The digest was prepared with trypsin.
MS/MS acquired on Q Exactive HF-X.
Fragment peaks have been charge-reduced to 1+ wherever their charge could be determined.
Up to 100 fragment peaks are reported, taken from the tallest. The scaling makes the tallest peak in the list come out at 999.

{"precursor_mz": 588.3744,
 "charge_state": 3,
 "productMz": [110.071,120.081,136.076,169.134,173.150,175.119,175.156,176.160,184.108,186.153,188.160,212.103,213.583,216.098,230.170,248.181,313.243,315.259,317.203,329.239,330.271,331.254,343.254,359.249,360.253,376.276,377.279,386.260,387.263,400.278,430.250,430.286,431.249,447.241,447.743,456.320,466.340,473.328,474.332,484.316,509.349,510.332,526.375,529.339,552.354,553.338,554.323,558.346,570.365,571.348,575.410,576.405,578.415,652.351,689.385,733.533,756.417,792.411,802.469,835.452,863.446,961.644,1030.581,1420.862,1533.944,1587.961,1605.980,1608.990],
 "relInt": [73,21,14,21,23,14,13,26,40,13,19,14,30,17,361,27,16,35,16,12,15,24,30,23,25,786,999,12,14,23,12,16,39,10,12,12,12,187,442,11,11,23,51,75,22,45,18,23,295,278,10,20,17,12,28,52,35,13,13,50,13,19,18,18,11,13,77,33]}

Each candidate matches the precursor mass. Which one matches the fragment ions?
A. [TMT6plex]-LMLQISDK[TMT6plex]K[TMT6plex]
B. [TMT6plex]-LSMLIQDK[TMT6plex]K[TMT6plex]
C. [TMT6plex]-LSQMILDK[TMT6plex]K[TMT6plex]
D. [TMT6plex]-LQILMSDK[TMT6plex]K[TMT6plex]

[TMT6plex]-LSQMILDK[TMT6plex]K[TMT6plex], labeled C. b and y ion matches: 5 for A, 6 for B, 10 for C and 5 for D.

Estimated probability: 99%
Peaks accounted for: whole tag 230.17, a1 315.26, b1 343.25, y1-NH3 359.25, y1 376.28, b2 430.29, b3 558.35, b4 689.39, y2 733.53, b5 802.47, y4 961.64, b7 1030.58, y8 1420.86